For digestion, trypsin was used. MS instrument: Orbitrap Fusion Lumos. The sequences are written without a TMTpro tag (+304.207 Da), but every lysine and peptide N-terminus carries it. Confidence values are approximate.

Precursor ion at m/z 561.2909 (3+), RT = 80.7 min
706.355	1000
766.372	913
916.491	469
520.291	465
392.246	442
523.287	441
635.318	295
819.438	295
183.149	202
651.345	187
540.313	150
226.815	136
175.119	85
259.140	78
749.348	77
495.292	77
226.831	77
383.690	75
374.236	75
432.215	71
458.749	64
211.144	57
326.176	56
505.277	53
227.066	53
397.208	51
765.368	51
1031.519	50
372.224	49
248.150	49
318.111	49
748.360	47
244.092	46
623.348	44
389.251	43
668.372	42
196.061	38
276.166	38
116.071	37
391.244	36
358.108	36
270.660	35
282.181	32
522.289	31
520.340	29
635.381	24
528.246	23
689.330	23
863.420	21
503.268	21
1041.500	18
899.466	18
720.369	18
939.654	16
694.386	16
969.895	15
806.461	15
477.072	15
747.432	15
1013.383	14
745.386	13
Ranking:
  SMQDPIADMLTR - confident
Modifications: only the fixed ones | Elemental formula: C64[13C]7H121N17[15N]2O23S2 | Monoisotopic mass: 1680.8500 Da | Precursor error: +0.5 ppm | Intensity explained: 82% | Backbone bonds with an ion: 11 of 11 | Observed mass: 1680.851 Da
Fragment ions: [(175.119, "y1"), (276.166, "y2"), (389.251, "y3"), (520.291, "y4"), (635.318, "y5"), (706.355, "y6"), (819.438, "y7"), (916.491, "y8"), (458.749, "y8^2+"), (1031.519, "y9"), (392.246, "b1"), (523.287, "b2"), (651.345, "b3"), (766.372, "b4"), (863.420, "b5"), (259.140, "y2-NH3"), (372.224, "y3-NH3"), (503.268, "y4-NH3"), (689.330, "y6-NH3"), (899.466, "y8-NH3"), (505.277, "b2-H2O"), (748.360, "b4-H2O"), (749.348, "b4-NH3"), (495.292, "a2"), (623.348, "a3"), (183.149, "int. PI-CO"), (211.144, "int. PI"), (244.092, "int. QD"), (282.181, "int. PIA"), (318.111, "int. ADM"), (397.208, "int. DPIA"), (528.246, "int. PIADM")]